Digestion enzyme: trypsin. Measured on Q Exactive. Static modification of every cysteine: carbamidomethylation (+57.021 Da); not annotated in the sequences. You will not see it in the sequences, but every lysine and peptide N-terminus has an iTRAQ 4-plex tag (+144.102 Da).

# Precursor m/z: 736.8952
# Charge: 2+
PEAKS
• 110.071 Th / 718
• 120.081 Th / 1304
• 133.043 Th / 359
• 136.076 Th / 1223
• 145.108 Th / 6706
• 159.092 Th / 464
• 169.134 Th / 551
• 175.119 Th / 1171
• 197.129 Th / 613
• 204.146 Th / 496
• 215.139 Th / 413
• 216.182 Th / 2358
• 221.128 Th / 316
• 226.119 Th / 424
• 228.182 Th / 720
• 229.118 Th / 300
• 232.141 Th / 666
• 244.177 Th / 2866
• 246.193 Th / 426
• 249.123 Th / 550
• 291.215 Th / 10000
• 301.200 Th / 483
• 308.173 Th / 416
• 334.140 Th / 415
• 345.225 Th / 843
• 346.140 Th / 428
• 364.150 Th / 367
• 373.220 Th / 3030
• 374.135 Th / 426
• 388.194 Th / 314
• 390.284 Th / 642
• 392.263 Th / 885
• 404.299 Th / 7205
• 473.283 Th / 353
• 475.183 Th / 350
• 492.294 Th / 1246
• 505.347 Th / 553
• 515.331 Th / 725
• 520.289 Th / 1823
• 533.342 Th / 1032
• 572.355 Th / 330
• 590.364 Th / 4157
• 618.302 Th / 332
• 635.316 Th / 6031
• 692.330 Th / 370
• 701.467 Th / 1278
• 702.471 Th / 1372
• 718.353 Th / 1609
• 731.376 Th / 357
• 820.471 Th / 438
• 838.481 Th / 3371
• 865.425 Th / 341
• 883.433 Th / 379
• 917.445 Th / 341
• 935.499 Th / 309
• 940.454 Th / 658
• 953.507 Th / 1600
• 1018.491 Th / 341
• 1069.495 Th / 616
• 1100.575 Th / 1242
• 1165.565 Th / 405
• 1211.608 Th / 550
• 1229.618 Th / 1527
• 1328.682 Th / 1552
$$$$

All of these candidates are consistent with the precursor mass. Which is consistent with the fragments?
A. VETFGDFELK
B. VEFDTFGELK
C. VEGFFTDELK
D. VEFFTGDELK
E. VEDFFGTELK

VEFDTFGELK, choice B. Ion types: b and y; matched: 9 for A, 15 for B, 9 for C, 11 for D and 11 for E.

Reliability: confident
Ions assigned:
* 291.22 = y_1+
* 404.30 = y_2+
* 145.11 = cleaved tag
* 635.32 = b_4+
* 590.36 = y_4+
* 838.48 = y_6+
* 373.22 = b_2+
* 244.18 = b_1+
* 216.18 = a_1+
* 520.29 = b_3+
* 718.35 = b_5-H2O+
* 953.51 = y_7+
* 1229.62 = y_9+
* 120.08 = immonium F
* 492.29 = a_3+
* 1100.58 = y_8+
* 533.34 = y_3+
* 345.23 = a_2+
* 515.33 = y_3-H2O+
* 940.45 = b_7+
* 1069.50 = b_8+
* 249.12 = internal TF
* 1211.61 = y_9-H2O+
* 820.47 = y_6-H2O+
* 346.14 = internal FDT-H2O
* 334.14 = internal FGE
* 883.43 = b_6+
* 364.15 = internal FDT
* 865.43 = b_6-H2O+
* 572.36 = y_4-H2O+
* 221.13 = internal TF-CO
* 935.50 = y_7-H2O+